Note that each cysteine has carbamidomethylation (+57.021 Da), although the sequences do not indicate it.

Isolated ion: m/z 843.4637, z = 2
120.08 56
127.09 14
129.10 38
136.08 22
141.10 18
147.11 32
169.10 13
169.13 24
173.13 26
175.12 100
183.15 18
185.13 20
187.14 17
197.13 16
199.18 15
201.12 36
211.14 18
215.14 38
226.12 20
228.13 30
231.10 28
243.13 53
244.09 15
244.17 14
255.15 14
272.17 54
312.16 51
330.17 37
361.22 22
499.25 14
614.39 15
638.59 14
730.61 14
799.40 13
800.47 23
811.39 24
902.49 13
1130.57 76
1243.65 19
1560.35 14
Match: IESLISNEGEVLNLR (99%)
Modified residues: none
Formula: C72H124N20O26
Theoretical neutral mass: 1684.8996 Da
Matched intensity: 38%
Bond coverage: 7 of 14
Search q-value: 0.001
Precursor neutral mass: 1684.913 Da
Matched peaks:
m/z 175.12: y1 +R
m/z 614.39: y5
m/z 800.47: y7 +GE
m/z 1130.57: y10 +SNE
m/z 1243.65: y11 +I
m/z 243.13: b2 +IE
m/z 330.17: b3 +S
m/z 312.16: b3-H2O
m/z 215.14: a2

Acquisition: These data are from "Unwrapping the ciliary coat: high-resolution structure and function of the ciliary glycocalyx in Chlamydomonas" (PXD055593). Derived from Chlamydomonas reinhardtii. The study characterises the ciliary glycocalyx of Chlamydomonas reinhardtii, whose main component is the mucin-like glycoprotein FMG1B, using cryo-EM, cryo-ET and proteomics, and compares wild type with fmg1b and fmg1a-fmg1b mutants. The runs deposited here are in-source CID LC-MS/MS analyses of isolated cilia from the wild-type strain, used to identify N-glycosites of FMG1B. Recorded for this sample: strain: M32; genotype: wild type; material: isolated cilia. Enzyme used for proteolysis: trypsin. The instrument was Q Exactive HF, and the fragmentation method was HCD.